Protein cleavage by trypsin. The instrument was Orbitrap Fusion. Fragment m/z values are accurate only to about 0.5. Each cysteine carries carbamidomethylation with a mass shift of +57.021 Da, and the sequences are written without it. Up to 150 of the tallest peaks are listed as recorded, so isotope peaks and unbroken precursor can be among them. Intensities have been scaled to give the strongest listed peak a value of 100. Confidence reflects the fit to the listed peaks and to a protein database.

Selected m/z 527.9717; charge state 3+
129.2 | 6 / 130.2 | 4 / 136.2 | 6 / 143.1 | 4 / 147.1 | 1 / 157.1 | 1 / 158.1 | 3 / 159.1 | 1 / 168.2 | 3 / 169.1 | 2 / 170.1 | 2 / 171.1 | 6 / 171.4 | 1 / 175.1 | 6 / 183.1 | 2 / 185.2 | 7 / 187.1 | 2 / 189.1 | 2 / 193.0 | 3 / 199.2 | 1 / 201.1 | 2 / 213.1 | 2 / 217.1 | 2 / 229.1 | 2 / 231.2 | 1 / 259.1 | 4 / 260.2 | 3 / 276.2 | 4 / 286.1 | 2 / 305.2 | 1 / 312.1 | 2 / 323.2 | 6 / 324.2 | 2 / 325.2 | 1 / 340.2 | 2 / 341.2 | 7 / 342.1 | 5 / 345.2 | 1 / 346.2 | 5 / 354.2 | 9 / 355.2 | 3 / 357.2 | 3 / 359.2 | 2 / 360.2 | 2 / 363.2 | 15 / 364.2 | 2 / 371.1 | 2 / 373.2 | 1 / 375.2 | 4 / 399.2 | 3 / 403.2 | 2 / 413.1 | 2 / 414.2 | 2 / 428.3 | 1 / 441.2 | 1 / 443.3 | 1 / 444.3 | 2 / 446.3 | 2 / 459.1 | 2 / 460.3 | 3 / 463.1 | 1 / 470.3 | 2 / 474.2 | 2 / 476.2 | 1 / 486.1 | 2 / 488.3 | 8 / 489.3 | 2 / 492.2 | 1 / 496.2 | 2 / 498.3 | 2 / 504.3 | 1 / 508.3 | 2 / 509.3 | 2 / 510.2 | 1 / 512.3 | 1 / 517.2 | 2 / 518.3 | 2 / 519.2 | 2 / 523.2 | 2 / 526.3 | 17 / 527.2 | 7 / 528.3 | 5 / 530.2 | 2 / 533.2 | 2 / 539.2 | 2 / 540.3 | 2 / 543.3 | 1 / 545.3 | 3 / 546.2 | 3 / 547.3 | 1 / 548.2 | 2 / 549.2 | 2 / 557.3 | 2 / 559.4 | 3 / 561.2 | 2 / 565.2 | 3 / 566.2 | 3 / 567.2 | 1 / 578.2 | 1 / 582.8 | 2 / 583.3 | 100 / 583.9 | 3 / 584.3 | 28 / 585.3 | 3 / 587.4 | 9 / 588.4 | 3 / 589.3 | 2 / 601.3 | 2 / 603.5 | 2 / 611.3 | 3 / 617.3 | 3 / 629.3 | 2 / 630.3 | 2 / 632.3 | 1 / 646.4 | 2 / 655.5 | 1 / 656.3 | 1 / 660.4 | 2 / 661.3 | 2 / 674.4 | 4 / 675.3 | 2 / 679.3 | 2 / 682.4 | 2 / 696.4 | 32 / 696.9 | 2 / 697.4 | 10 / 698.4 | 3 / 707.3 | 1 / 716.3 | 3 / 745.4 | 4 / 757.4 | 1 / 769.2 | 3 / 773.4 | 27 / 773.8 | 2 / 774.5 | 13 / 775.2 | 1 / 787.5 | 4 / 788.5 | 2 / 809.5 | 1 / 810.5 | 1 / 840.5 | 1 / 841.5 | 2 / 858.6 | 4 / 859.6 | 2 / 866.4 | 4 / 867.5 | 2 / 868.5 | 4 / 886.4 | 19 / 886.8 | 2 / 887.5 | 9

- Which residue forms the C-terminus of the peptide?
  Arginine, written R.

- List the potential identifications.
  KFVIVEGLLGYSTR (99%)

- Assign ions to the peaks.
  - y1, 175.1
- y3, 363.2
- y5, 583.3
- y6, 696.4
- y8, 866.4
- b3, 375.2
- b4, 488.3
- b5, 587.4
- b6, 716.3
- b7, 773.4
- b8, 886.4
- y5-H2O, 565.2
- b3-H2O, 357.2
- b4-H2O, 470.3
- immonium Y, 136.2
- y3 13C, 364.2
- b5 13C, 588.4
- y8 13C, 867.5

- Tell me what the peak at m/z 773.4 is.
  m/z 773.4: b7, the first 7 residues (KFVIVEG), charge 1+.

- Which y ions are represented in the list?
  y1, y3, y5, y6 and y8.

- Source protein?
  Phosphoribulokinase/uridine kinase (Tery_1845, Q114H3), residues 103 to 116.

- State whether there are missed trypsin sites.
  1, namely after K1.